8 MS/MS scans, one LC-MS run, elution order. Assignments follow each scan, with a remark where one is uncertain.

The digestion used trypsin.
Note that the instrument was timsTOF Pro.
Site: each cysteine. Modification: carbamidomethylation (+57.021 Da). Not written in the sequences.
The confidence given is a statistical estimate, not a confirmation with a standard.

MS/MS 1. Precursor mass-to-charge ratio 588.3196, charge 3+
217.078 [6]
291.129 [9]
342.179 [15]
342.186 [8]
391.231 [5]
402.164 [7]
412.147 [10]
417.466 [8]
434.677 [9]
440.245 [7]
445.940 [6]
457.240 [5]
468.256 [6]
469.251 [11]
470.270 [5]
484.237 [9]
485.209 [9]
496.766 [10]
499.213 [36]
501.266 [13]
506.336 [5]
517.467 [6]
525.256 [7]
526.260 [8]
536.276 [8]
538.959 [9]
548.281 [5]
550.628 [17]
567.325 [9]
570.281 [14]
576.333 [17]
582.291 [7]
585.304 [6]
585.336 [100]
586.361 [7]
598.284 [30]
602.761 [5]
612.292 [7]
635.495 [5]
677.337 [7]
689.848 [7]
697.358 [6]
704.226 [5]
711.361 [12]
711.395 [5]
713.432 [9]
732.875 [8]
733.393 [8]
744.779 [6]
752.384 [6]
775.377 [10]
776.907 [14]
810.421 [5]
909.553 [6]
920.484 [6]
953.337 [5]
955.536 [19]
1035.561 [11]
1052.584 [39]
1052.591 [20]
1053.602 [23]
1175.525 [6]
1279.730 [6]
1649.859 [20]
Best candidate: LPSDAQVPNQKPPFPK, 0.99
Mods: none
Theoretical neutral mass: 1761.9414 Da
Annotation: 342.179 [internal PPF] | 391.231 [y3] | 402.164 [internal SDAQ] | 468.256 [internal PNQK] | 484.237 [b5] | 499.213 [internal PSDAQ] | 550.628 [y15^3+] | 576.333 [y10^2+] | 585.336 [y5] | 598.284 [internal PSDAQV] | 612.292 [b6] | 711.361 [b7] | 713.432 [y6] | 733.393 [y13^2+] | 776.907 [y14^2+] | 955.536 [y8] | 1035.561 [y9-17] | 1052.591 [y9] | 1053.602 [y9 M+1] | 1279.730 [y11] | 1649.859 [y15]

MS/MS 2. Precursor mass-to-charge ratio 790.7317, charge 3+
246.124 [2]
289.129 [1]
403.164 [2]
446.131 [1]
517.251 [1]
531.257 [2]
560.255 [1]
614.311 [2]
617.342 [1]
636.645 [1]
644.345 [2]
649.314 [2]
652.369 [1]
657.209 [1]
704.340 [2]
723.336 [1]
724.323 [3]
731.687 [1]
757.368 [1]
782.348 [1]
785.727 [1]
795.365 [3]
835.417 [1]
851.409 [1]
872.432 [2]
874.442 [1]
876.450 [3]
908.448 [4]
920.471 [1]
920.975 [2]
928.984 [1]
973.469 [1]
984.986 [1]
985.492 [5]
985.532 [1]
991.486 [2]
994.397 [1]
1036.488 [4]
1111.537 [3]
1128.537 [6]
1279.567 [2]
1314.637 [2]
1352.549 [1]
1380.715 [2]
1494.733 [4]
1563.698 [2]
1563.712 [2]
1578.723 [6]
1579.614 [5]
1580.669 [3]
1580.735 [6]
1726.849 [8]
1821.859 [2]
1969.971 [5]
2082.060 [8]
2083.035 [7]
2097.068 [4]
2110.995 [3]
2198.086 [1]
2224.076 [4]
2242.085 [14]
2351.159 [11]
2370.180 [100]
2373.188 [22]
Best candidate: KCLELGGNLASVHDSHTSGFLK, 0.99
Mods: only the fixed ones
Theoretical neutral mass: 2369.1798 Da
Annotation: 289.129 [b2] | 403.164 [internal CLE] | 531.257 [b4] | 614.311 [y11^2+] | 644.345 [b5] | 649.314 [y12-17^2+] | 652.369 [y6] | 835.417 [y16^2+] | 851.409 [b16-17^2+] | 872.432 [b8] | 876.450 [y8] | 920.471 [y18^2+] | 920.975 [y18^2+ M+1] | 973.469 [y9-18] | 984.986 [y19^2+] | 985.532 [b9] | 991.486 [y9] | 1111.537 [y10-17] | 1128.537 [y10] | 1314.637 [y12] | 1494.733 [b14] | 1726.849 [y17] | 2082.060 [y20] | 2110.995 [b20] | 2224.076 [b21] | 2242.085 [y21] | 2370.180 [prec]

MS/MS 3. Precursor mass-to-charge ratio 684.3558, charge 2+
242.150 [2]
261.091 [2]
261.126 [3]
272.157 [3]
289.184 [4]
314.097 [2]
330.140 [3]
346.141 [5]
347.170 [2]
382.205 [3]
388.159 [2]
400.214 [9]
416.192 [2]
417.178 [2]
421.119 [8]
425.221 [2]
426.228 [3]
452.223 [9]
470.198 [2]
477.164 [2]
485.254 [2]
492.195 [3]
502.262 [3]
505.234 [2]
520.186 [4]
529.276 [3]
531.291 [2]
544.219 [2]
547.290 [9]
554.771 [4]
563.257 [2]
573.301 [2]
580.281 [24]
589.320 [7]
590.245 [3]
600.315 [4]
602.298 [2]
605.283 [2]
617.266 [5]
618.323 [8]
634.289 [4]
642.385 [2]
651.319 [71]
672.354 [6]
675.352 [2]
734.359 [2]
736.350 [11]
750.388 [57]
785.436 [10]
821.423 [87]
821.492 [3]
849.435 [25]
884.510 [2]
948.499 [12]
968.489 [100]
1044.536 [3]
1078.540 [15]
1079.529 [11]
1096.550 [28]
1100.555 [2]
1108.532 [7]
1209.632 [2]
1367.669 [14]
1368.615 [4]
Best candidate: SALQFAVAQYNR, 0.99
Mods: none
Theoretical neutral mass: 1366.6993 Da
Annotation: 242.150 [internal LQ] | 272.157 [b3] | 347.170 [internal QFA] | 382.205 [b4-18] | 400.214 [b4] | 452.223 [y3] | 529.276 [b5-18] | 547.290 [b5] | 563.257 [y4-17] | 580.281 [y4] | 600.315 [b6-18] | 618.323 [b6] | 634.289 [y5-17] | 651.319 [y5] | 675.352 [prec-18^2+] | 750.388 [y6] | 821.423 [y7] | 968.489 [y8] | 1079.529 [y9-17] | 1096.550 [y9] | 1209.632 [y10]
Further peaks fit a co-eluting peptide: MECVLM[Oxidation]DDVIK, 2+, precursor 684.81. Ions: 261.091 [b2] | 421.119 [b3] | 520.186 [b4] | 589.320 [y5] | 736.350 [y6] | 849.435 [y7] | 948.499 [y8] | 1108.532 [y9]

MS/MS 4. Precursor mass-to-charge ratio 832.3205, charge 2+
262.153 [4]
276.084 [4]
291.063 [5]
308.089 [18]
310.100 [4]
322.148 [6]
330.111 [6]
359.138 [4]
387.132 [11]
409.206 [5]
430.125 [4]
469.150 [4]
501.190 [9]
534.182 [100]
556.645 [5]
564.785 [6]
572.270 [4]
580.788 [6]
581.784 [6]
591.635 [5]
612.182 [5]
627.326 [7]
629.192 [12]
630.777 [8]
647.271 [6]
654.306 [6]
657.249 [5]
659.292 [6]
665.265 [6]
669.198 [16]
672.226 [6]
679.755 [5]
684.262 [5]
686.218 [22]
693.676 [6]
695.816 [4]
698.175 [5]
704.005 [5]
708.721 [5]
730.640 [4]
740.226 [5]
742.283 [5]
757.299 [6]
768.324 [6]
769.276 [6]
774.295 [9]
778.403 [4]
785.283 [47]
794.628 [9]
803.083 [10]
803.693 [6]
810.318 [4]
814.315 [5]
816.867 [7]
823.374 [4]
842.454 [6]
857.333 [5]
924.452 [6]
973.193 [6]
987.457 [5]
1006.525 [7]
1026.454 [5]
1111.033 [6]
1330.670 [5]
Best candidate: [Gln->pyro-Glu]-QQCNDGVMTLPECE, 0.90
Mods: cyclisation to pyroglutamate on the N-terminus
Theoretical neutral mass: 1662.6324 Da
Annotation: 308.089 [y2] | 387.132 [internal PEC] | 534.182 [y4] | 629.192 [b5] | 647.271 [y5] | 669.198 [b6-17] | 686.218 [b6] | 785.283 [b7]

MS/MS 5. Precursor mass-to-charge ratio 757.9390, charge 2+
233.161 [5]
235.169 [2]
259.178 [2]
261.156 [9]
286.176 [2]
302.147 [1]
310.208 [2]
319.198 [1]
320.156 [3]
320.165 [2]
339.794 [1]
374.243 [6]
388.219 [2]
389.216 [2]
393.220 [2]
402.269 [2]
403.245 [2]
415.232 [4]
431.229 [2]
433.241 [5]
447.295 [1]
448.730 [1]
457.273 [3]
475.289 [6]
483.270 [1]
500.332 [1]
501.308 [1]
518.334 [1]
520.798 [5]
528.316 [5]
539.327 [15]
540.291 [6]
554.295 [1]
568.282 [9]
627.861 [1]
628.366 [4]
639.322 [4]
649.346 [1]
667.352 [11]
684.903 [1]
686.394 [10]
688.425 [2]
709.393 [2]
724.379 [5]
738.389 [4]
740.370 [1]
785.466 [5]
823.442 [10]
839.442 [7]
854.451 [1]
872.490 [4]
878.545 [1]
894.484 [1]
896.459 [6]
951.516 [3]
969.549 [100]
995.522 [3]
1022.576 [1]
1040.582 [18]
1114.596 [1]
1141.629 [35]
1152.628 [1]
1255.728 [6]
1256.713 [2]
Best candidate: FLITAPSVFHVGVK, 0.99
Mods: none
Theoretical neutral mass: 1513.8657 Da
Annotation: 233.161 [a2] | 261.156 [b2] | 286.176 [y3-17] | 374.243 [b3] | 393.220 [internal HVGV] | 402.269 [y4] | 431.229 [internal PSVF] | 447.295 [a4] | 457.273 [b4-18] | 475.289 [b4] | 483.270 [internal VFHV] | 520.798 [y10^2+] | 528.316 [b5-18] | 539.327 [y5] | 568.282 [internal PSVFH] | 627.861 [y12^2+] | 667.352 [internal PSVFHV] | 686.394 [y6] | 785.466 [y7] | 872.490 [y8] | 969.549 [y9] | 1022.576 [y10-18] | 1040.582 [y10] | 1141.629 [y11]

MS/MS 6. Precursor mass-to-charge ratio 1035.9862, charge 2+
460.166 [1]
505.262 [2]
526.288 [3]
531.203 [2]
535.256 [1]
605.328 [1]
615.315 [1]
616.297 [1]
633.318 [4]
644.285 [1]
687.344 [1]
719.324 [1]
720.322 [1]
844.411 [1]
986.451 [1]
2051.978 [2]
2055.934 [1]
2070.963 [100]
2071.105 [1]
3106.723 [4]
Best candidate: VPDTITTWETEAFCVSSK, 0.60
Annotation: 526.288 [b5] | 986.451 [y17^2+] | 2070.963 [prec]

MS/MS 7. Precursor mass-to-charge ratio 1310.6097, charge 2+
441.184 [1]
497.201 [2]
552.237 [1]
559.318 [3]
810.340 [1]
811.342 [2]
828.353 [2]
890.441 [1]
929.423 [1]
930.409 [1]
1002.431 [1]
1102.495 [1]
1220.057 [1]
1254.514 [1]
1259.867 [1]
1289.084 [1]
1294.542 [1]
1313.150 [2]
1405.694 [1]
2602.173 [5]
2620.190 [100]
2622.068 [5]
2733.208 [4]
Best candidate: GYEFMTVTATDADDTIETTNGIVR, 0.60
Annotation: 497.201 [b4] | 810.340 [b7-18] | 828.353 [b7] | 929.423 [b8]

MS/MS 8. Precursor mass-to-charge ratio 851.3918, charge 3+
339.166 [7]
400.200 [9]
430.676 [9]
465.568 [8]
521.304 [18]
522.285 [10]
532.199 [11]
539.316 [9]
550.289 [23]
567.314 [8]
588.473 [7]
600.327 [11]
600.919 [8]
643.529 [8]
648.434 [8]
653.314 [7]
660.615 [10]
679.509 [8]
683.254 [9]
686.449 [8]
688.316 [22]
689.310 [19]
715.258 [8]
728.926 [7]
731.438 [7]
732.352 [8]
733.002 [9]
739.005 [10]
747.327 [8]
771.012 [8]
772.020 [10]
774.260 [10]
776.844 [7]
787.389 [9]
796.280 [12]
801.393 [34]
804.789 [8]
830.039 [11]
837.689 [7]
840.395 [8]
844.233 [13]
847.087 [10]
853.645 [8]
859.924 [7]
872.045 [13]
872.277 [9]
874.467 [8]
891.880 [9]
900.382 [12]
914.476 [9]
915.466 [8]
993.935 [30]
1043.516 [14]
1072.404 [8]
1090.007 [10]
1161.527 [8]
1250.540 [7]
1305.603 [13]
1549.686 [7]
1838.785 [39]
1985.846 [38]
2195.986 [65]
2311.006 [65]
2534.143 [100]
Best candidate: QIDPIFGTMEDFDELLASMHDK, 0.90
Mods: none
Theoretical neutral mass: 2551.1611 Da
Annotation: 339.166 [b3-18] | 539.316 [a5] | 550.289 [b5-17] | 567.314 [b5] | 653.314 [y11^2+] | 688.316 [y6] | 771.012 [y20^3+] | 801.393 [y7] | 914.476 [y8] | 1043.516 [y9] | 1090.007 [y19-17^2+] | 1305.603 [y11] | 1549.686 [y13] | 1838.785 [y16] | 1985.846 [y17] | 2195.986 [y19] | 2311.006 [y20]